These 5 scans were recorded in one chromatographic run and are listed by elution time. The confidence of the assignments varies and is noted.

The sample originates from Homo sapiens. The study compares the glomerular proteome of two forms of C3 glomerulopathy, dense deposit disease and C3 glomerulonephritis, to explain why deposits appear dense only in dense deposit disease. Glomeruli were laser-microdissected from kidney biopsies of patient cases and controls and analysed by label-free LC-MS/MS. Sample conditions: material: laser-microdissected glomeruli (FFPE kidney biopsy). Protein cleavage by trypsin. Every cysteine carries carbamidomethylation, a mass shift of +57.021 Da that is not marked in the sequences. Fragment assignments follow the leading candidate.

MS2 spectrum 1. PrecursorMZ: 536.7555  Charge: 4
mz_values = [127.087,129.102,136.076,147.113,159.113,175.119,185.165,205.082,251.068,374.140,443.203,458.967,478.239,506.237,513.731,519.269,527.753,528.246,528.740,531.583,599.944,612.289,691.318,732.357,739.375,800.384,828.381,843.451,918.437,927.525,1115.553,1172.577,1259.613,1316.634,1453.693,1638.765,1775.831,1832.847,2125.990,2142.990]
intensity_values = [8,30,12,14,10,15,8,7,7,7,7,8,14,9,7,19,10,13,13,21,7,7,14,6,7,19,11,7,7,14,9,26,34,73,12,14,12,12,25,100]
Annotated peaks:
175.119: y1
843.451: y8
1115.553: y11
1172.577: y12
1259.613: y13
1316.634: y14
1453.693: y15
1638.765: y17
1775.831: y18
1832.847: y19
458.967: y19++++
506.237: b5
691.318: b7
828.381: b8
443.203: b9++
478.239: a5
800.384: a8
Candidates, best first:
1) [-17.0265]-QSLGHGQHGSGSGQSPSPSRGR	0.90

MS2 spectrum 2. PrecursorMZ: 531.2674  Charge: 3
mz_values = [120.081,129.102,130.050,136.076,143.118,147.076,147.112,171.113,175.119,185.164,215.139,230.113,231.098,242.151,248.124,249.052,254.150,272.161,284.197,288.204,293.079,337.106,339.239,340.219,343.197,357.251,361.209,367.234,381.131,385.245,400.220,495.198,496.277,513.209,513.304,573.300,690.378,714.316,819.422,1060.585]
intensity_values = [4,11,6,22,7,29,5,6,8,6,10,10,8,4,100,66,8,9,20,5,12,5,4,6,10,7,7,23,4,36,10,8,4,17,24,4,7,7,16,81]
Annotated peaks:
175.119: y1
714.316: y6
136.076: imm. Y
Candidates, best first:
1) KGPGLYYVDEHGTR	0.60

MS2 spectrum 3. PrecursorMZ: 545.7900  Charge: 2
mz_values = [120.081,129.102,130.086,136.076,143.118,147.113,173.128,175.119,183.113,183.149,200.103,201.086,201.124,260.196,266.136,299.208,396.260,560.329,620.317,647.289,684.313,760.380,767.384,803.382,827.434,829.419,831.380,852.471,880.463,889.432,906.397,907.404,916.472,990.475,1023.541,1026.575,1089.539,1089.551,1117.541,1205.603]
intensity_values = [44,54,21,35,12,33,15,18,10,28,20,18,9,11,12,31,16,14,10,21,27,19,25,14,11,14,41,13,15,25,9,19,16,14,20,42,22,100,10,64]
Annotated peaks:
147.113: y1
260.196: y2
684.313: b6
831.380: b7
129.102: y1-H2O
130.086: y1-NH3
916.472: y8-H2O
620.317: b6-CH4SO
767.384: b7-CH4SO
880.463: b8-CH4SO
803.382: a7
120.081: imm. F
Candidates, best first:
1) RDM[+15.9949]PPAFIK	0.90

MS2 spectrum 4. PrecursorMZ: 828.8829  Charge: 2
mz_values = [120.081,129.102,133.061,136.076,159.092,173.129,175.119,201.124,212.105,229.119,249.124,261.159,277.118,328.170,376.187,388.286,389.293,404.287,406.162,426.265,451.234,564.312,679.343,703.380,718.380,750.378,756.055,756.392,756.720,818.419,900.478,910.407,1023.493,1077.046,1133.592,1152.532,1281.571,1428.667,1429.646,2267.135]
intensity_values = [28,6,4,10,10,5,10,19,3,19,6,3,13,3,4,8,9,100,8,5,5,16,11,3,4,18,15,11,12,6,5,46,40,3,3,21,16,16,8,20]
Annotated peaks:
175.119: y1
451.234: y3
564.312: y4
679.343: y5
750.378: y6
910.407: y7
1023.493: y8
1152.532: y9
1281.571: y10
229.119: b2
376.187: b3
201.124: a2
249.124: EF-CO internal
261.159: LF internal
277.118: EF internal
406.162: EFE internal
120.081: imm. F
Candidates, best first:
1) VEFEELCADLFER	0.99

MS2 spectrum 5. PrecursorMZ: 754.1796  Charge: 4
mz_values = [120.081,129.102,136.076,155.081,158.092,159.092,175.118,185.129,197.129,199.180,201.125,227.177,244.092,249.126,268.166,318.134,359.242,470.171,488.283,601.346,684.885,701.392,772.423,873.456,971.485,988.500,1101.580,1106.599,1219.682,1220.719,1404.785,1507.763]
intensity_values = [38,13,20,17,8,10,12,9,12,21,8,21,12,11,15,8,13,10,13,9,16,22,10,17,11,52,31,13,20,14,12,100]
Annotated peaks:
175.118: y1
359.242: y3
488.283: y4
701.392: y6
772.423: y7
988.500: y9
1101.580: y10
684.885: y13++
227.177: b2
1106.599: b10
1219.682: b11
158.092: y1-NH3
971.485: y9-NH3
601.346: b11-H2O++
199.180: a2
155.081: PG internal
185.129: LA internal
268.166: PGI internal
Candidates, best first:
1) LLLLDLSHNSLLALEPGILDTANVEALR	0.90